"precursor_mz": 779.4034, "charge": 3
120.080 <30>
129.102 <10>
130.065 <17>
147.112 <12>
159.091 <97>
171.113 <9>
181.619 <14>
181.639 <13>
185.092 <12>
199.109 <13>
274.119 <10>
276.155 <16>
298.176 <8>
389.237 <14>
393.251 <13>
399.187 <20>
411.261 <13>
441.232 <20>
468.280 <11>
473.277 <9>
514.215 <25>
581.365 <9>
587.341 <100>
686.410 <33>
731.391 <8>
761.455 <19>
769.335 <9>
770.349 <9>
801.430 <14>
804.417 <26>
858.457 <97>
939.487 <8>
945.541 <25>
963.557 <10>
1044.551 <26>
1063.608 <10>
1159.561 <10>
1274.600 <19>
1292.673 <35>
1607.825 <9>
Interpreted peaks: {"y1 +K": 147.112, "y2 +E": 276.155, "y3 +L": 389.237, "y5 +PT": 587.341, "y6 +V": 686.410, "y7 +D": 801.430, "y8 +G": 858.457, "y9 +W": 1044.551, "y10 +D": 1159.561, "y11 +D": 1274.600, "b4": 411.261, "b6 +LG": 581.365, "b10": 963.557, "b13 +VDD": 1292.673, "y1-H2O": 129.102, "b4-H2O": 393.251, "b8-H2O": 761.455, "b10-H2O": 945.541, "internal-LG": 171.113, "internal-PS": 185.092, "internal-PT": 199.109, "internal-PLS": 298.176, "internal-PSVD": 399.187, "internal-PTLE": 441.232, "internal-PLSLG": 468.280, "internal-PSVDD": 514.215, "Imm-W": 159.091}
Rank 1: IPLSLGPTPSVDDWGDVPTLEK - 98%
PTMs: none
Formula: C106H166N24O35
Calculated monoisotopic mass: 2335.1947 Da
Explained intensity: 80%
Backbone bonds with an ion: 13 of 21
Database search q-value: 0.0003
Residues the ladder does not order: I1-S4, L5-G6, P7-S10, P18-T19

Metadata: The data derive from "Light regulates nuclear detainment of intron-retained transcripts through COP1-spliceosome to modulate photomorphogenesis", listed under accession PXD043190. The sample was sourced from Arabidopsis thaliana. Conditions of this sample: genotype: DCS3 overexpression (HA tag); treatment: immunoprecipitation bait DCS3 (HA tag). Peptides were generated by digestion with trypsin. Acquired on Orbitrap Fusion with HCD.